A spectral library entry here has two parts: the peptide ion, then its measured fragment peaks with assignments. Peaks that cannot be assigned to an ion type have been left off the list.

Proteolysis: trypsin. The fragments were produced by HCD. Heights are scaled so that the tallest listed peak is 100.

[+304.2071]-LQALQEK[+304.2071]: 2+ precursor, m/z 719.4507
101.071 20 Imm-Q
102.055 9 Imm-E
305.215 85 tag ion
313.187 8 internal QAL
390.303 38 a1
418.299 95 b1
451.320 100 y1
518.363 9 a2
546.358 75 b2
562.351 9 y2-18
580.363 44 y2
589.401 11 a3
617.395 65 b3
691.392 18 y3-17
702.484 9 a4
708.421 45 y3
710.449 8 parent-18^2+
710.936 10 parent-17^2+
730.479 59 b4
821.505 30 y4
858.538 38 b5
892.544 33 y5
987.579 35 b6
1003.577 14 y6-17
1020.603 20 y6
Reliability: 99%